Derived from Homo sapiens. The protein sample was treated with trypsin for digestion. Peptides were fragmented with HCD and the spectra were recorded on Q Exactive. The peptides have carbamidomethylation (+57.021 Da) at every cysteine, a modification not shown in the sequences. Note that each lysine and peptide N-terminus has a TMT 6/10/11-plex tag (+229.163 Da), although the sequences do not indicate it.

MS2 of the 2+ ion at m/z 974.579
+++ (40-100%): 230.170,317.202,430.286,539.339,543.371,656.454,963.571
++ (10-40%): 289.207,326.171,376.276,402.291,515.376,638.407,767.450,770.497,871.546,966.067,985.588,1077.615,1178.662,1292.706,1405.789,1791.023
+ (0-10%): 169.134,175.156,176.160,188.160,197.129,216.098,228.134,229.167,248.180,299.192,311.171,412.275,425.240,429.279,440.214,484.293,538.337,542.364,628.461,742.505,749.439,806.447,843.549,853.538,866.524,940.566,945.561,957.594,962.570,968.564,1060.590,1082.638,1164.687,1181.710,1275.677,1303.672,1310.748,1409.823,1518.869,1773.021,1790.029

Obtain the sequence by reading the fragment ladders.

The 2+ precursor at m/z 974.579 corresponds to a neutral mass of 1947.143 Da.

y-ion ladder, read starting at the C-terminus, from H2O plus a proton (19.018):
y1 376.276: +357.258 = K(+229.16)
y2 539.339: +163.063 = Y
y3 638.407: +99.068 = V
y4 767.450: +129.043 = E
y5 866.524: +99.074 = V
y6 963.571: +97.047 = P
y7 1077.615: +114.044 = N
y8 1178.662: +101.047 = T
y9 1292.706: +114.044 = N
y10 1405.789: +113.083 = L/I
y11 1518.869: +113.080 = L/I
Step from the last y ion to MH+: 429.28 = a gap that may be L/I + S, or T + V, after taking off the terminal +229.16 (this step gives no order)

b ladder as read from the N-terminus, with a proton (1.007) as the base:
b1 317.202: +316.195 = S with the terminal +229.16
b2 430.286: +113.084 = L/I
b3 543.371: +113.085 = L/I
b4 656.454: +113.083 = L/I
b5 770.497: +114.043 = N
b6 871.546: +101.049 = T
b7 985.588: +114.042 = N
b8 1082.638: +97.050 = P
b9 1181.710: +99.072 = V
b10 1310.748: +129.038 = E
b11 1409.823: +99.075 = V
Spacing between the final b ion and MH+ minus water: 520.32 = a gap that may be K(+229.16) + Y (this step gives no order)

Calculated mass 1947.145 Da; matched peptide SLIINTNPVEVYK. These steps cannot tell L from I.

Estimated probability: 99%
Annotation: {"376.276": "y1", "539.339": "y2", "638.407": "y3", "767.450": "y4", "866.524": "y5", "963.571": "y6", "1077.615": "y7", "1178.662": "y8", "1292.706": "y9", "1405.789": "y10", "1518.869": "y11", "317.202": "b1", "430.286": "b2", "543.371": "b3", "656.454": "b4", "770.497": "b5", "871.546": "b6", "985.588": "b7", "1082.638": "b8", "1181.710": "b9", "1310.748": "b10", "1409.823": "b11", "749.439": "y4-H2O", "945.561": "y6-H2O", "1060.590": "y7-NH3", "1275.677": "y9-NH3", "412.275": "b2-H2O", "853.538": "b6-H2O", "968.564": "b7-NH3", "1164.687": "b9-NH3", "289.207": "a1", "402.291": "a2", "515.376": "a3", "628.461": "a4", "742.505": "a5", "843.549": "a6", "957.594": "a7", "966.067": "precursor-NH3++", "169.134": "int PV-CO", "197.129": "int PV", "216.098": "int NT", "228.134": "int IN", "311.171": "int NPV", "326.171": "int PVE", "425.240": "int PVEV", "440.214": "int NPVE", "230.170": "cleaved tag"}